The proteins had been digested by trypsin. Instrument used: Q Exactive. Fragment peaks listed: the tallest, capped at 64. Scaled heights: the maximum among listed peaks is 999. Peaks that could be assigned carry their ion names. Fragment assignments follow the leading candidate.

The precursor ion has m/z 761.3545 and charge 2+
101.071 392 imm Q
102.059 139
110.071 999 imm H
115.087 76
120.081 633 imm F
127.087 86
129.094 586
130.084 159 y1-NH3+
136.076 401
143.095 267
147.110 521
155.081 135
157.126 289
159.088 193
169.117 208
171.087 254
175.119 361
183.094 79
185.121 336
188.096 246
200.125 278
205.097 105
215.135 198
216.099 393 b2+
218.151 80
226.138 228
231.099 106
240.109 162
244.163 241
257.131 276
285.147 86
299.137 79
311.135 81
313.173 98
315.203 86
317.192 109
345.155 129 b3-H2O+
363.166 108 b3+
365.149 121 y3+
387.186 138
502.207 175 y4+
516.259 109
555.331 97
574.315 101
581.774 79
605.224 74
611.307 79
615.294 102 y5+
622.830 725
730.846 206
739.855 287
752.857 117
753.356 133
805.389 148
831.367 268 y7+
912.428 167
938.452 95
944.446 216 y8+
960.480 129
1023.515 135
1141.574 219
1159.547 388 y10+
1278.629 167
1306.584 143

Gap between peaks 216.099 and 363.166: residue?
For a gap of 147.067, the match is phenylalanine (F), with residue mass 147.068.

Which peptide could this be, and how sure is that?
NTFSQLSELHCDK
Estimated probability: 99%

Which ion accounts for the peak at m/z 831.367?
Peak at m/z 831.367, assigned y7+: the last 7 residues (SELHCDK), charge 1+.

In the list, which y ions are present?
y3, y4, y5, y7, y8 and y10.

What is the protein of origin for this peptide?
Hemoglobin subunit beta (HBB, P02112), residues 84 to 96; it is shared, with other genes numbering 1.

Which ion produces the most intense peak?
m/z 110.071 is identified as imm H, representing the immonium ion of histidine.